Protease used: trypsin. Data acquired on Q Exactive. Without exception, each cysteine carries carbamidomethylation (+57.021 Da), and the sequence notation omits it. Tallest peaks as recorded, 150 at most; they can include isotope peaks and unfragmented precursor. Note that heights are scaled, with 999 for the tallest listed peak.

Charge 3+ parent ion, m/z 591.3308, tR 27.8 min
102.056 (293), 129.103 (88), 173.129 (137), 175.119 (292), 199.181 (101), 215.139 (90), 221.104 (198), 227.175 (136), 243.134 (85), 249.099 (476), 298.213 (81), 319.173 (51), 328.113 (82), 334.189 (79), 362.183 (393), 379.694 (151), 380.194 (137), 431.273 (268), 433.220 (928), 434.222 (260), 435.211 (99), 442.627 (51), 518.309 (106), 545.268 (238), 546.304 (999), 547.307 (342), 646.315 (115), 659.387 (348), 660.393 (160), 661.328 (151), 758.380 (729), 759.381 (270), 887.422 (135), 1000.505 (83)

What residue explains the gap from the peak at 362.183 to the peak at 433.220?
A residue mass of 71.037, that of alanine (A), matches the observed gap of 71.037.

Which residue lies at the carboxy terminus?
Arginine (R).

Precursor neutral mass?
(m/z − 1.00728) × 3 = 1770.971 Da.

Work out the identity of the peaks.
175.12 (y1), 431.27 (y3), 661.33 (y5), 758.38 (y6), 379.69 (y6++), 887.42 (y7), 1000.51 (y8), 249.10 (b2), 362.18 (b3), 433.22 (b4), 546.30 (b5), 659.39 (b6), 435.21 (y7-H2O++), 221.10 (a2), 334.19 (a3), 518.31 (a5), 199.18 (internal LL-CO), 215.14 (internal LE-CO), 227.18 (internal LL), 243.13 (internal LE), 298.21 (internal LAL), 328.11 (internal PDD), 102.06 (E immonium), 380.19 (y6++ iso1), 434.22 (b4 iso1), 547.31 (b5 iso1), 660.39 (b6 iso1), 759.38 (y6 iso1)

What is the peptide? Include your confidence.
{"(-17.03)-QHLALLLLEPDDQKR": "very strong, 99%"}

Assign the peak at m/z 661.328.
Identity of m/z 661.328: y5 - the last 5 residues (DDQKR), charge 1+.

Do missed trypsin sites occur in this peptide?
The sequence shows 1: after K14.